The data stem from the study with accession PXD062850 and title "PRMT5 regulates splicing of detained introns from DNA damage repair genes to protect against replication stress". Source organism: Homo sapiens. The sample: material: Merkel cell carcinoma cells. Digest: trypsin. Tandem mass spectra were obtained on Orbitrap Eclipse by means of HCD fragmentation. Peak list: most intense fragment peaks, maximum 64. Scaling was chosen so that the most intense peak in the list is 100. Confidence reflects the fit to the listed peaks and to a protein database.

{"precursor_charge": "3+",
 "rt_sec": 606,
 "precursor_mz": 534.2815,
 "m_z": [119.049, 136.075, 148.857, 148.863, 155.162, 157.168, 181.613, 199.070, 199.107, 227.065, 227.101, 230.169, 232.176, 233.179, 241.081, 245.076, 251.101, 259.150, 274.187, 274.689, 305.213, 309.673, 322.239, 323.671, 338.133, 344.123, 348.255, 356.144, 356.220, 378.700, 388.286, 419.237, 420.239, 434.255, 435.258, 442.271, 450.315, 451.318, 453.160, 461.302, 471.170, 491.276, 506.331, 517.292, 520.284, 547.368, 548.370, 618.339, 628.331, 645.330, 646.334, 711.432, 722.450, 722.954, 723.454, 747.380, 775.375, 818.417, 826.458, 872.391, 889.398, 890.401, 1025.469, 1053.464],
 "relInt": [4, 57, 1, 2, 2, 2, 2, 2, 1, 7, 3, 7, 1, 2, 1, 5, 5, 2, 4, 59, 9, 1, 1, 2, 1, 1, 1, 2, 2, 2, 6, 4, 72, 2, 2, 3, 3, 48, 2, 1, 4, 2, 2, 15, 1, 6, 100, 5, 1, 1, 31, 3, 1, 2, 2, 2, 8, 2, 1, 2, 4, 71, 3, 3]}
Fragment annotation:
ion	m/z
y1 +K(+304.21)	451.318
y2 +P	548.370
y2++	274.689
y3 +Y	711.432
y3++	356.220
y4 +D	826.458
b1 +(+304.21)-D	420.239
b2 +P	517.292
b3 +E	646.334
b4 +E	775.375
b5 +D	890.401
b6 +Y	1053.464
b5-H2O	872.391
a3	618.339
a4	747.380
a6	1025.469
int PE-CO	199.107
int ED-H2O	227.065
int PE	227.101
int ED	245.076
int PEE-H2O	338.133
int PEE	356.144
int PEED	471.170
immonium Y	136.075
intact tag	305.213
Shortlist:
* (+304.21)-DPEEDYPK(+304.21) 99%
Chemical formula: C59[13C]14H111N11[15N]4O24 | Calculated monoisotopic mass: 1599.8277 Da | Error: -3.2 ppm | Share of listed intensity explained: 85% | From protein: Set1/Ash2 histone methyltransferase complex subunit ASH2 (ASH2L, Q9UBL3) | Residues: 246-253 | Precursor neutral mass: 1599.823 Da | Order taken from the database: none